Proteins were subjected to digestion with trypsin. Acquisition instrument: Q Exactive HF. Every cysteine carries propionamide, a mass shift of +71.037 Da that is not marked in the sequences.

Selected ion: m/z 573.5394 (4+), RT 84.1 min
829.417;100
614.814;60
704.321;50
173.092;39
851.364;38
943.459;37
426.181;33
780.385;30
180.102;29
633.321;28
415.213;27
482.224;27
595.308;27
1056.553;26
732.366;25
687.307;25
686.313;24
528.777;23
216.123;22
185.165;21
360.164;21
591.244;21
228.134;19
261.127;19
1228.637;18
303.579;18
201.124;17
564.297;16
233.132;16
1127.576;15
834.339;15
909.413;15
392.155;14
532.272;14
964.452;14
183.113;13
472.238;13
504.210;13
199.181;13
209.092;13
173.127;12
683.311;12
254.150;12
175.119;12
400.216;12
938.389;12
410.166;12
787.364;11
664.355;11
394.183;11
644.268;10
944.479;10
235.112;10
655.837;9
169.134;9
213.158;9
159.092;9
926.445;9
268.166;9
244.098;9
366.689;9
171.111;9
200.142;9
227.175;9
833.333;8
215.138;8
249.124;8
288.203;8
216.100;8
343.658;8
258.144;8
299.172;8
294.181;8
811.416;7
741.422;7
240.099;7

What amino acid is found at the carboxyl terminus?
Lysine [K].

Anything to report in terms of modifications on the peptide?
Yes. Reportable: oxidation on M2 and oxidation on M7.

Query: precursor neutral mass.
Subtract 1.00728 from the m/z and multiply the result by 4: 2290.128 Da.

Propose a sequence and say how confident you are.
LM[+15.9949]NESLM[+15.9949]LVTALNPHIGYDK
Posterior probability: 0.99

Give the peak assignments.
int(IG) = 171.111, int(TA) = 173.092, int(SL-CO) = 173.127, int(SL-H2O) = 183.113, int(LV-CO) = 185.165, int(SL) = 201.124, int(LV) = 213.158, int(LN) = 228.134, a2 = 233.132, b2 = 261.127, int(ALN) = 299.172, y6++ = 366.689, int(TALN) = 400.216, y7++ = 415.213, y8++ = 472.238, y4 = 482.224, b4 = 504.210, y9++ = 528.777, y10++ = 564.297, b5 = 591.244, y5 = 595.308, y11++ = 614.814, y12-NH3++ = 655.837, y12++ = 664.355, int(PHIGYD) = 683.311, b6-H2O = 686.313, b6-NH3 = 687.307, b6 = 704.321, y6 = 732.366, b7-CH4SO = 787.364, y7-H2O = 811.416, y7 = 829.417, b7-NH3 = 834.339, b7 = 851.364, y8-NH3 = 926.445, y8 = 943.459, b8 = 964.452, y9 = 1056.553, y10 = 1127.576, y11 = 1228.637